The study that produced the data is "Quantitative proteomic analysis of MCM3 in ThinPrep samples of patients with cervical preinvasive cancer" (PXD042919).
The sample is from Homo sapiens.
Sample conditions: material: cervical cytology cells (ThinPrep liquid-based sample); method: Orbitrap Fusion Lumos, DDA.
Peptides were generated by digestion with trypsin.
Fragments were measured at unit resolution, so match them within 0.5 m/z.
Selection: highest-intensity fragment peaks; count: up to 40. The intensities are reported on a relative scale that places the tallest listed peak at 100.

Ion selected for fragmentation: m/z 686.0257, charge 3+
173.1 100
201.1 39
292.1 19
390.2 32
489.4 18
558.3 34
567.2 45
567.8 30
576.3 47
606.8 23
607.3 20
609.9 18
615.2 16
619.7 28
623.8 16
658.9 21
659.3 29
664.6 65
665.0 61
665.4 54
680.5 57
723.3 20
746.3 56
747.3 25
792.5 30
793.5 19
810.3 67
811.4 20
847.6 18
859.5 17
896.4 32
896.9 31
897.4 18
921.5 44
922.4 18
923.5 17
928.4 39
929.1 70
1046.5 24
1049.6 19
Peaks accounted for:
| m/z | ion |
|---|---|
| 390.2 | y4 |
| 576.3 | y6 |
| 723.3 | y7 |
| 810.3 | y8 |
| 928.4 | y17²⁺ |
| 201.1 | b2 |
| 1046.5 | b9 |
| 567.2 | b10²⁺ |
| 623.8 | b11²⁺ |
| 173.1 | a2 |
| 489.4 | y5 or y14³⁺ |
| 558.3 | b10-H2O²⁺ or y6-H2O |
| 811.4 | y8 isotope |
Proposed peptide: SLYNLRGNKSISM[Oxidation]SVAGSR (firm)
PTMs: oxidation on M13
Calculated monoisotopic mass: 2055.0531 Da
Explained intensity: 37%
Cleavages seen: 7 of 18
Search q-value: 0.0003
Protein: Keratin, type II cytoskeletal 4 (KRT4, P19013)
Position in protein: 51-69